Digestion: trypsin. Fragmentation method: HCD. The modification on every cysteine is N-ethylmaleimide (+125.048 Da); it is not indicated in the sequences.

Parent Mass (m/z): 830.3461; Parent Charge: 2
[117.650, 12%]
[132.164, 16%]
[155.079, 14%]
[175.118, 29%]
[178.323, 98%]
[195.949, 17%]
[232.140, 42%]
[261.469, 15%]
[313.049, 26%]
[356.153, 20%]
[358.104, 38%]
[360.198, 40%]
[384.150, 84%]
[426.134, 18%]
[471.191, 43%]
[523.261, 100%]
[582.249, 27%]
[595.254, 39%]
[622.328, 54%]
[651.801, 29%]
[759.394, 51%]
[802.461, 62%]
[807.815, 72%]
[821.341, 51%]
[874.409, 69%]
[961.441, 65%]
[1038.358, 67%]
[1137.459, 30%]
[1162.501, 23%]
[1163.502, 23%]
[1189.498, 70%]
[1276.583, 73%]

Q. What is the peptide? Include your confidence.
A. {"CEICSDHVYQGR": "almost certain, 99%"}

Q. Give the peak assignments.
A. y_1 at 175.118 | y_2 at 232.140 | y_3 at 360.198 | y_4 at 523.261 | y_5 at 622.328 | y_6 at 759.394 | y_7 at 874.409 | y_8 at 961.441 | y_9 at 1189.498 | y_9++ at 595.254 | y_10++ at 651.801 | b_2 at 358.104 | b_3 at 471.191 | b_7 at 1038.358 | parent-H2O++ at 821.341

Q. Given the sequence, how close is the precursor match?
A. With a calculated m/z of 830.3481, the error comes to -2.5 ppm.

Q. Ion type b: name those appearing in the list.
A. b2, b3 and b7.

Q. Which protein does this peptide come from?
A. RHTO0S07e08196g1_1 (RHTO0S_07e08196g, A0A061B0T4, Rhodotorula toruloides), residues 440 to 451; the same sequence is also encoded elsewhere (other genes: 2).

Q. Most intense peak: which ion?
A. Peak m/z 523.261 -> y_4: the last 4 residues (YQGR), charge 1+.